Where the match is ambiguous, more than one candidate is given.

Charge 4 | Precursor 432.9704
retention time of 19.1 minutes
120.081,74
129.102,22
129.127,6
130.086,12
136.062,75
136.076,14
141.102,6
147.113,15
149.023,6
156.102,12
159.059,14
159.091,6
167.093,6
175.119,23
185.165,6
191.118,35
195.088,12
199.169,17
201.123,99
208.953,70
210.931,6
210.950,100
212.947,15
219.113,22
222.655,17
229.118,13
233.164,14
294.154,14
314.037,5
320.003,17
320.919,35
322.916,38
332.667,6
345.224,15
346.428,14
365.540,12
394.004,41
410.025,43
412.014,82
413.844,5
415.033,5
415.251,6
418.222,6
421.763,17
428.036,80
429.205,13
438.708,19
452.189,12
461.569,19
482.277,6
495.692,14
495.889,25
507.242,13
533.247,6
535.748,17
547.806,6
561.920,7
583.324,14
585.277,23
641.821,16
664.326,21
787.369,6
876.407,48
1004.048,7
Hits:
* DIAFIVGHPDHGASHR (99%)
Modified residues: none | Chemical formula: C76H113N25O22 | Monoisotopic mass: 1727.8492 Da | Precursor error: +1.9 ppm | Backbone bonds with an ion: 8 of 15 | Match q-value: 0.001 | Protein: LacI-family transcriptional regulator (CCNA_02132, A0A0H3C9V7)
Identified fragments: 120.081 imm F, 175.119 y1, 201.123 a2, 229.118 b2, 294.154 internal VGH, 332.667 y6^2, 418.222 b8-H2O^2, 438.708 y8^2, 507.242 y9^2, 535.748 y10^2, 585.277 y11^2, 641.821 y12^2, 664.326 y6, 876.407 y8

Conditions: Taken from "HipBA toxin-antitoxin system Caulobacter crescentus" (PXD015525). This one is from Caulobacter vibrioides NA1000. Experimental condition: strain: NA1000; material: cells; genotype: wild type; time: exponential phase; medium: PYE; extract: SCX fraction, IMAC phosphopeptide enrichment. The proteins were cleaved with trypsin. The fragmentation method was HCD, and the measurements were made on Q Exactive.